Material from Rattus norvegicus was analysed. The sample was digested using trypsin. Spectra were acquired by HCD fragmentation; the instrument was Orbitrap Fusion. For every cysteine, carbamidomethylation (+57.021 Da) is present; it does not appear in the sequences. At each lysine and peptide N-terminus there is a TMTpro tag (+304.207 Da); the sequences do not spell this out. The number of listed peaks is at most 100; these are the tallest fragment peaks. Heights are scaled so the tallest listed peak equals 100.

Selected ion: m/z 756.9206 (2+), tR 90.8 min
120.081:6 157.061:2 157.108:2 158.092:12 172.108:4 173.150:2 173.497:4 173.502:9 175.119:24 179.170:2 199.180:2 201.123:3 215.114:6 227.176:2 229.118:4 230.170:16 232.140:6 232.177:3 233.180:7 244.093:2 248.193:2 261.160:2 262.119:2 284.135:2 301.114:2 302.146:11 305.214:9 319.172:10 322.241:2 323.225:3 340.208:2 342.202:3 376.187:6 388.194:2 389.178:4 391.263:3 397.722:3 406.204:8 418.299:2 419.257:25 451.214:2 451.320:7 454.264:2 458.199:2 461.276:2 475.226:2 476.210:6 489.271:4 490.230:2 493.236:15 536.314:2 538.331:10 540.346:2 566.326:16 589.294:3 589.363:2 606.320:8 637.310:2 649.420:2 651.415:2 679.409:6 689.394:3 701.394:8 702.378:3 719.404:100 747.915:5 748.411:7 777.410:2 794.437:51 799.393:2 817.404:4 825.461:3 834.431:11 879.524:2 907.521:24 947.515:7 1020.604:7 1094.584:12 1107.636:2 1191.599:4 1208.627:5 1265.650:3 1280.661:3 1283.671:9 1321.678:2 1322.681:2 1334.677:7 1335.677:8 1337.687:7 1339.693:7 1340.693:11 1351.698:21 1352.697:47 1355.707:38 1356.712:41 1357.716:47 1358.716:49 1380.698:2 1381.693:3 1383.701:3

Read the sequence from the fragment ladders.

The 2+ precursor ion, m/z 756.9206, has neutral mass 1511.827 Da.

The y ions, taken from the C-terminus, build up from water plus a proton (19.018):
y1 175.119: +156.101 = R
y2 232.140: +57.021 = G
y3 319.172: +87.032 = S
y4 406.204: +87.032 = S
y5 493.236: +87.032 = S
y6 606.320: +113.084 = L/I
y7 719.404: +113.084 = L/I
y8 834.431: +115.027 = D
y9 947.515: +113.084 = L/I
y10 1094.584: +147.069 = F
What remains between the final y ion and the whole peptide (MH+)? 418.25 = N with the terminal +304.21

b series read N-terminus first; origin at a proton (1.007):
b1 419.257: +418.250 = N with the terminal +304.21
b2 566.326: +147.069 = F
b3 679.409: +113.083 = L/I
b4 794.437: +115.028 = D
b5 907.521: +113.084 = L/I
b6 1020.604: +113.083 = L/I
b7 1107.636: +87.032 = S

Peptide match NFLDLISSSGR; calc. mass 1511.827 Da. These steps cannot tell L from I.

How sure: 0.99
Matched peaks: [(120.081, "imm. F"), (157.108, "y1-H2O"), (158.092, "y1-NH3"), (175.119, "y1"), (199.180, "LI-CO internal"), (201.123, "IS internal"), (215.114, "y2-NH3"), (227.176, "LI internal"), (229.118, "LD internal"), (232.140, "y2"), (261.160, "FL internal"), (302.146, "y3-NH3"), (305.214, "tag ion"), (319.172, "y3"), (342.202, "LDL internal"), (376.187, "FLD internal"), (388.194, "y4-H2O"), (389.178, "y4-NH3"), (391.263, "a1"), (406.204, "y4"), (419.257, "b1"), (475.226, "y5-H2O"), (476.210, "y5-NH3"), (489.271, "FLDL internal"), (493.236, "y5"), (538.331, "a2"), (566.326, "b2"), (589.294, "y6-NH3"), (606.320, "y6"), (651.415, "a3"), (679.409, "b3"), (701.394, "y7-H2O"), (702.378, "y7-NH3"), (719.404, "y7"), (747.915, "parent-H2O²⁺"), (748.411, "parent-NH3²⁺"), (777.410, "b4-NH3"), (794.437, "b4"), (817.404, "y8-NH3"), (834.431, "y8"), (879.524, "a5"), (907.521, "b5"), (947.515, "y9"), (1020.604, "b6"), (1094.584, "y10"), (1107.636, "b7")]